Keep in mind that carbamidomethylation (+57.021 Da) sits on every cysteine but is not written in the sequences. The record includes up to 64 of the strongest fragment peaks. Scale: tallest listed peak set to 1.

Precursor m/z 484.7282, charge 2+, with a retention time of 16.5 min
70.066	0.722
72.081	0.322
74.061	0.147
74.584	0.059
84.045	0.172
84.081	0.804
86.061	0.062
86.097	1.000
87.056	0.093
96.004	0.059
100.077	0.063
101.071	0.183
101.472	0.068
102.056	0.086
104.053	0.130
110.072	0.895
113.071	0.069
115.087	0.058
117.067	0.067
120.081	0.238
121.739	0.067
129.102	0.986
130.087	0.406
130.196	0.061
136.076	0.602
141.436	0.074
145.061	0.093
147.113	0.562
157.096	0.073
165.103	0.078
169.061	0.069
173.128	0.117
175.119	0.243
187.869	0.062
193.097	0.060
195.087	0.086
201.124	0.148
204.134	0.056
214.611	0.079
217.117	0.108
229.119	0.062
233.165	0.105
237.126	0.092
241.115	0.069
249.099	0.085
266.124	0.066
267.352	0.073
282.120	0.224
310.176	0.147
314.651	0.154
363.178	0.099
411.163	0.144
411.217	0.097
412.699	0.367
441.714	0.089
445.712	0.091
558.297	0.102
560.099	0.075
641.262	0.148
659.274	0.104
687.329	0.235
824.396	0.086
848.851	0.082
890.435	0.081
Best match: SGHEFTYK 0.99
Modifications: none; Calculated monoisotopic mass: 967.4399 Da; Precursor mass error: +2.0 ppm; Cleavages seen: 6 of 7; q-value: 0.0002; Order taken from the database: S1-G2
Fragment matches: y1-H2O at 129.102 | imm. H at 110.072 | imm. K-NH3 at 84.081 | imm. Y at 136.076 | y1 at 147.113 | y1-NH3 at 130.087 | y6^2 at 412.699 | imm. F at 120.081 | y5 at 687.329 | b3 at 282.120 | imm. E-H2O at 84.045 | b6-H2O at 641.262 | y2 at 310.176 | imm. T at 74.061 | b4 at 411.163 | b6 at 659.274 | y4 at 558.297 | y3 at 411.217 | b2 at 145.061 | y6 at 824.396 | imm. E at 102.056 | a2 at 117.067

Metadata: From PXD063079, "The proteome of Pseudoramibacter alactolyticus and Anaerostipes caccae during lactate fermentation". Species listed for the study: Anaerostipes caccae and Pseudoramibacter alactolyticus. Digestion: trypsin. Data were collected with HCD fragmentation on Q Exactive.